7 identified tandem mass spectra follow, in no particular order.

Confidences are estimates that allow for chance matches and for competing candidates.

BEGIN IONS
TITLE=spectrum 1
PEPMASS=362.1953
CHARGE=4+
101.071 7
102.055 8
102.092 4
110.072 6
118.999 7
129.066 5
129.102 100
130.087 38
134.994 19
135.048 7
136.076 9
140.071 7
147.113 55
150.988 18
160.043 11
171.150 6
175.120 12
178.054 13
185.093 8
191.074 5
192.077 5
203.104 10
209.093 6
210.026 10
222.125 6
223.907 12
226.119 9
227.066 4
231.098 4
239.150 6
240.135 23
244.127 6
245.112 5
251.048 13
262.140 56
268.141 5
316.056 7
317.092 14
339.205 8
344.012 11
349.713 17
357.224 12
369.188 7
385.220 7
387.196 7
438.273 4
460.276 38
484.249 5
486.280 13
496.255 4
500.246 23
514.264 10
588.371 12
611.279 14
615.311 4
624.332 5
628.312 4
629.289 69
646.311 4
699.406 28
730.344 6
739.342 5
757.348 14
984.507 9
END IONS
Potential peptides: {"TERVEDQKVVDK": "99%"}
Molecular formula: C60H104N18O23
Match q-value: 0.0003
Assignments: 101.071 -> Imm-Q | 102.055 -> Imm-E | 129.102 -> y1-H2O | 130.087 -> y1-NH3 | 147.113 -> y1 | 203.104 -> a2 | 231.098 -> b2 | 244.127 -> y2-H2O | 245.112 -> y2-NH3 | 262.140 -> y2 | 349.713 -> y6-H2O++ | 369.188 -> b3-H2O | 385.220 -> internal ERV | 387.196 -> b3 | 460.276 -> y4 | 500.246 -> internal RVED | 514.264 -> internal ERVE | 588.371 -> y5 | 615.311 -> b5 | 699.406 -> y6-NH3 | 730.344 -> b6

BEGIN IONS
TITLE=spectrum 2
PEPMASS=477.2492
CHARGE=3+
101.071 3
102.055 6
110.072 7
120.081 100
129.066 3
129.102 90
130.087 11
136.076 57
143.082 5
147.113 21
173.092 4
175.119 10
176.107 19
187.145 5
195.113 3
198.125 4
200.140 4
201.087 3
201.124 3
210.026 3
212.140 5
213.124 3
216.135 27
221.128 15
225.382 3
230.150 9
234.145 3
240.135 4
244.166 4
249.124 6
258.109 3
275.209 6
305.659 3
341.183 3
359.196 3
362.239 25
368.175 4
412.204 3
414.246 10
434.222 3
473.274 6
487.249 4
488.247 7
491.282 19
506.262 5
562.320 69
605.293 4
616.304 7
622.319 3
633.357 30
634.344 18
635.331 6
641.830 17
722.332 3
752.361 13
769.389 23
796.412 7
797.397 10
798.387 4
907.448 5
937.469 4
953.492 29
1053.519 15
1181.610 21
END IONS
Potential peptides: {"FTKEQYAAESKK": "99%"}
Molecular formula: C64H100N16O21
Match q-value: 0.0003
Assignments: 101.071 -> Imm-Q | 102.055 -> Imm-E | 120.081 -> Imm-F | 129.102 -> y1-H2O | 130.087 -> y1-NH3 | 136.076 -> Imm-Y | 143.082 -> internal AA | 147.113 -> y1 | 173.092 -> internal AE-CO | 198.125 -> internal SK-H2O | 201.087 -> internal AE | 212.140 -> internal TK-H2O | 216.135 -> internal SK | 221.128 -> a2 | 230.150 -> internal TK | 249.124 -> b2 | 258.109 -> internal EQ | 275.209 -> y2 | 362.239 -> y3 | 473.274 -> y4-H2O | 487.249 -> internal TKEQ | 488.247 -> b4-H2O | 491.282 -> y4 | 506.262 -> b4 | 562.320 -> y5 | 616.304 -> b5-H2O | 633.357 -> y6 | 641.830 -> y11++ | 796.412 -> y7 | 907.448 -> y8-NH3 | 1053.519 -> y9 | 1181.610 -> y10

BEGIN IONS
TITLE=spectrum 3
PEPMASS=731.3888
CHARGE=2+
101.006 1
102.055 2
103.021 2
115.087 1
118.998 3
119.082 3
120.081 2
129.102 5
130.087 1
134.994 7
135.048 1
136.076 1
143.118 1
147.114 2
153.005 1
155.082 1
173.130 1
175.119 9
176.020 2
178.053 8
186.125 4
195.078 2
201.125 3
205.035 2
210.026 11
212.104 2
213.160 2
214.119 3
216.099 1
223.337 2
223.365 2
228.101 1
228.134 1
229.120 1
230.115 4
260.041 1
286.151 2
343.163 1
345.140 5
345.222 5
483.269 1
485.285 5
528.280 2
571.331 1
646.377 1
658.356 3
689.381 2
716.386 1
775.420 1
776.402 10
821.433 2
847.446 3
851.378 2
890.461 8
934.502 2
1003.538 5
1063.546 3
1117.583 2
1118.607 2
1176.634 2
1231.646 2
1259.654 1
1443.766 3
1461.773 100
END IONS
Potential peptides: {"[Acetyl]-SRLEIYSPEGLR": "90%"}
Molecular formula: C64H104N18O21
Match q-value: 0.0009
Assignments: 102.055 -> a1 | 136.076 -> Imm-Y | 175.119 -> y1 | 286.151 -> b2 | 345.222 -> y3 | 528.280 -> b4 | 571.331 -> y5 | 658.356 -> y6 | 934.502 -> y8 | 1063.546 -> y9 | 1176.634 -> y10 | 1461.773 -> parent

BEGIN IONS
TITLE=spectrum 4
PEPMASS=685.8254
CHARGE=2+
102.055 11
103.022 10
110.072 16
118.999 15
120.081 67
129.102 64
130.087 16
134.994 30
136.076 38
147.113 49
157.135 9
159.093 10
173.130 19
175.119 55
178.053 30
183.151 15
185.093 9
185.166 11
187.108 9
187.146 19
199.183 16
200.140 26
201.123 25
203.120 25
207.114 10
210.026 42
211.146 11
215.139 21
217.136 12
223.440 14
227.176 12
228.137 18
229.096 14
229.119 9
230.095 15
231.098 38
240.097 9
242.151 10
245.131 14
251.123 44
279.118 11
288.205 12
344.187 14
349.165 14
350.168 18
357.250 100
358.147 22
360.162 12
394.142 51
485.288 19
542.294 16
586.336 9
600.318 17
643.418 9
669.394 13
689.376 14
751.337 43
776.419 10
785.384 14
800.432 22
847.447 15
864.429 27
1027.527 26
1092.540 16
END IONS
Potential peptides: {"FMDLLSNEM[Oxidation]VR": "99%"}
Molecular formula: C58H95N15O19S2
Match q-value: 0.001
Assignments: 102.055 -> Imm-E | 120.081 -> Imm-F | 175.119 -> y1 | 251.123 -> a2 | 279.118 -> b2 | 360.162 -> internal MDL | 394.142 -> b3 | 751.337 -> y6 | 800.432 -> y7-CH4SO | 864.429 -> y7 | 1092.540 -> y9

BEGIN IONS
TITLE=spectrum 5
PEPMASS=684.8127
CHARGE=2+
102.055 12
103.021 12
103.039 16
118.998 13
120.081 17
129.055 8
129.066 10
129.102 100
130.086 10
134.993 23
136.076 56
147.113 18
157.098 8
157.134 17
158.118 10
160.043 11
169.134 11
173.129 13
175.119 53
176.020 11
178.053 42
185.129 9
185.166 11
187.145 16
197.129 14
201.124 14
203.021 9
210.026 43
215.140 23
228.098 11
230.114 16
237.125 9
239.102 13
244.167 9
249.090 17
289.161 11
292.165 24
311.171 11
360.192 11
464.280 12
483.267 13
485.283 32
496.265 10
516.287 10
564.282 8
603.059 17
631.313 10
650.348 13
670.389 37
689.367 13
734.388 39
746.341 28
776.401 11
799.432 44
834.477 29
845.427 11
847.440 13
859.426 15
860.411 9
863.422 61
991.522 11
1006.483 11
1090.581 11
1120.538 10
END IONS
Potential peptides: {"M[Oxidation]TNFLDDNQVR": "90%"}
Molecular formula: C56H89N17O21S
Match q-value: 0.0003
Assignments: 120.081 -> Imm-F | 175.119 -> y1 | 249.090 -> b2 | 516.287 -> y4 | 631.313 -> y5 | 746.341 -> y6 | 859.426 -> y7 | 1006.483 -> y8 | 1120.538 -> y9

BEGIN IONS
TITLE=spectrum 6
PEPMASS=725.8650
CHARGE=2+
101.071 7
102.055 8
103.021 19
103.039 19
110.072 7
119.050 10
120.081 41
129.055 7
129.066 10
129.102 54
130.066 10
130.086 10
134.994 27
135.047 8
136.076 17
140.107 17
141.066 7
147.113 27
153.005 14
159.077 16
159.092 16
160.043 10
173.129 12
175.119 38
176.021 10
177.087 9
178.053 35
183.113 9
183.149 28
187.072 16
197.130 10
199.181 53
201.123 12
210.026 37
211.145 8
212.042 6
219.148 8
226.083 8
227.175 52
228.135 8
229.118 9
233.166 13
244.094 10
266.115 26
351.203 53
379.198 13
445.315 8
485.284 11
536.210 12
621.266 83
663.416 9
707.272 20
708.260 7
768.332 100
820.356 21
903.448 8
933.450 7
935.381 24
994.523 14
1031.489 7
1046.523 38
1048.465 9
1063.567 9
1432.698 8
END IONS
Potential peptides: {"ENGSGDDLFAGLKK": "90%"}
Molecular formula: C62H99N17O23
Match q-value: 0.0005
Assignments: 102.055 -> a1 | 120.081 -> Imm-F | 129.102 -> y1-H2O | 130.086 -> y1-NH3 | 147.113 -> y1 | 226.083 -> b2-H2O | 244.094 -> b2 | 445.315 -> y4 | 663.416 -> y6 | 935.381 -> b9 | 1063.567 -> y10

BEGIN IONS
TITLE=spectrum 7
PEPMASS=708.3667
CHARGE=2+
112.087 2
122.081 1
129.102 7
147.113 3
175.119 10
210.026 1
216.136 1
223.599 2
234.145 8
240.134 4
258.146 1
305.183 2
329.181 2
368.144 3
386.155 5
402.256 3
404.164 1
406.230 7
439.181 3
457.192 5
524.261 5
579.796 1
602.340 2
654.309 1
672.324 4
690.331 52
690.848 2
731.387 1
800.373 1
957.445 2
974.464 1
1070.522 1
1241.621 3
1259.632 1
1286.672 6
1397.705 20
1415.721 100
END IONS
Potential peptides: {"EKALNEEAEARR": "90%"}
Molecular formula: C57H98N20O22
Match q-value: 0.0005
Assignments: 112.087 -> Imm-R-NH3 | 175.119 -> y1 | 240.134 -> b2-H2O | 258.146 -> b2 | 329.181 -> b3 | 402.256 -> y3 | 579.796 -> y10++ | 602.340 -> y5 | 731.387 -> y6 | 957.445 -> y8-NH3 | 974.464 -> y8 | 1070.522 -> y9-NH3 | 1241.621 -> b11 | 1286.672 -> y11 | 1415.721 -> parent

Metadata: Organisms in this study: Chlamydomonas reinhardtii and Saccharomyces cerevisiae. The proteins underwent trypsin digestion. The data come from Q Exactive HF. The peak lists were processed by MaxQuant, which moves fragments of known charge to their 1+ m/z.